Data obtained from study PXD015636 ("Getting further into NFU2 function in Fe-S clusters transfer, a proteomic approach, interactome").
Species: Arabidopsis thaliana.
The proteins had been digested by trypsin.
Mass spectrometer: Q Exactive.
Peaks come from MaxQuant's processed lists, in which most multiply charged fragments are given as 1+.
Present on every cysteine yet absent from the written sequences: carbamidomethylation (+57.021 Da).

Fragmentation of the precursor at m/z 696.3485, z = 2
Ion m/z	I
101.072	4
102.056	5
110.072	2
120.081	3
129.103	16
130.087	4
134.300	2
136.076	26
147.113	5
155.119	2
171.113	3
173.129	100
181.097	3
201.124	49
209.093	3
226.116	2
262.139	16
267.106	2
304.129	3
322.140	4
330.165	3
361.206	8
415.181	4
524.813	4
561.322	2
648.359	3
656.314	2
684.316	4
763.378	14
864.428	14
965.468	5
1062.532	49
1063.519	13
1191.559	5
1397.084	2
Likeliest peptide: TVEPTTDSSIVDK, probability 0.99
Modifications: none; Chemical formula: C58H98N14O25; Matched intensity: 78%; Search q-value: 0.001; Specificity: one end was not made by the enzyme
Peaks accounted for:
102.056  imm. E
129.103  y1-H2O
130.087  y1-NH3
147.113  y1
173.129  a2
201.124  b2
262.139  y2
330.165  b3
361.206  y3
415.181  int(PTTD)
561.322  y5
648.359  y6
763.378  y7
864.428  y8
965.468  y9
1062.532  y10
1191.559  y11